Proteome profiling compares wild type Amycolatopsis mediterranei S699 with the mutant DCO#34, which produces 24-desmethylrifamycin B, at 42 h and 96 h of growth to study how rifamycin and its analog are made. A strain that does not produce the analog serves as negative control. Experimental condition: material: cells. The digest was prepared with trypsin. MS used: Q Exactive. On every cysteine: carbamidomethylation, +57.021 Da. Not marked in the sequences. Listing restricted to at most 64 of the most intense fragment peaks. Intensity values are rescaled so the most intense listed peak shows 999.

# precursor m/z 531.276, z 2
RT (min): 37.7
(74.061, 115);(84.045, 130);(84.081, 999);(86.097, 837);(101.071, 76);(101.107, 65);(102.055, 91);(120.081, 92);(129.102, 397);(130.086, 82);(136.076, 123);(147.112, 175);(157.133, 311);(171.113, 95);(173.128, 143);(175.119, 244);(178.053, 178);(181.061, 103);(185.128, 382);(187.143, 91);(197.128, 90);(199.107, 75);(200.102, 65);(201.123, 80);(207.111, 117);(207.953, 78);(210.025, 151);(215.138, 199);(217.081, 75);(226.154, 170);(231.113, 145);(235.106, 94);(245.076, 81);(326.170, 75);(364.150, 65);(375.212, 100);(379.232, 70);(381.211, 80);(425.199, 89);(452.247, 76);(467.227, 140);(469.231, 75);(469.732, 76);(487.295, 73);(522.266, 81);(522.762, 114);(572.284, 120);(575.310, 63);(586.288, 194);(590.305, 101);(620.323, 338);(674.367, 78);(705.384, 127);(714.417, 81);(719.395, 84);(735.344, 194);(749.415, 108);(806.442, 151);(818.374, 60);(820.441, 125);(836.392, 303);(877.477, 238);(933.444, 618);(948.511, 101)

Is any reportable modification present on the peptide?
No, none.

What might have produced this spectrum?
KPTYFYSR, 0.99

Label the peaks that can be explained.
- 175.119: y1
- 572.284: y4
- 735.344: y5
- 836.392: y6
- 933.444: y7
- 467.227: y7^2
- 226.154: b2
- 818.374: y6-H2O
- 101.107: a1
- 522.266: p-H2O^2
- 522.762: p-NH3^2
- 74.061: imm T
- 84.081: imm K-NH3
- 120.081: imm F
- 136.076: imm Y
Probably co-isolated: LAAGPTVAYAK, 2+, precursor 531.30. Ions: y1 147.112, b2 185.128, y3 381.211, y4 452.247, y7 749.415, y8 806.442, y9 877.477, y10 948.511